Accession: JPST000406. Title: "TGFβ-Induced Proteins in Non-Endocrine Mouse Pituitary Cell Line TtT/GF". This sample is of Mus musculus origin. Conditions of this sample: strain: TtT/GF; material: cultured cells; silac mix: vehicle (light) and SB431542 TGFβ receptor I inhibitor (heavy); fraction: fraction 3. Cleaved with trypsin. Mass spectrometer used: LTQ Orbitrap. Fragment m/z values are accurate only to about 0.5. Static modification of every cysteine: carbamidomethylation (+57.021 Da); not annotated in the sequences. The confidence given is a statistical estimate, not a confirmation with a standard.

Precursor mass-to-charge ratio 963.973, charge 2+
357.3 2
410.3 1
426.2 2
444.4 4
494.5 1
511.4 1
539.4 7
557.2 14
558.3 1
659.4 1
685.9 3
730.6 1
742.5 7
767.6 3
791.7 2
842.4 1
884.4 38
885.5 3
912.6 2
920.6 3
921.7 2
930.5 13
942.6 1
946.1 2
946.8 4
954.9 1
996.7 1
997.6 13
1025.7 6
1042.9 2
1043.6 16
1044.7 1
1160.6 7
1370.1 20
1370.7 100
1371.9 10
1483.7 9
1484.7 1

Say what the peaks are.
884.4 = y7+; 997.6 = y8+; 1160.6 = y9+; 1370.7 = y11+; 685.9 = y11++; 1483.7 = y12+; 742.5 = y12++; 444.4 = b5+; 557.2 = b6+; 767.6 = b8+; 930.5 = b9+; 1043.6 = b10+; 426.2 = b5-H2O+; 539.4 = b6-H2O+; 912.6 = b9-H2O+; 1025.7 = b10-H2O+; 558.3 = b6+ isotope; 885.5 = y7+ isotope; 1044.7 = b10+ isotope; 1371.9 = y11+ isotope; 1484.7 = y12+ isotope

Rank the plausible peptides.
AGDTVIPLYIPQCGECK[+6.0201], probability 0.99

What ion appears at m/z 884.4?
m/z 884.4 is labelled y7+, which refers to the last 7 residues (PQCGECK), charge 1+.

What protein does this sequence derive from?
Alcohol dehydrogenase class-3 (Adh5, P28474), residues 85 to 101.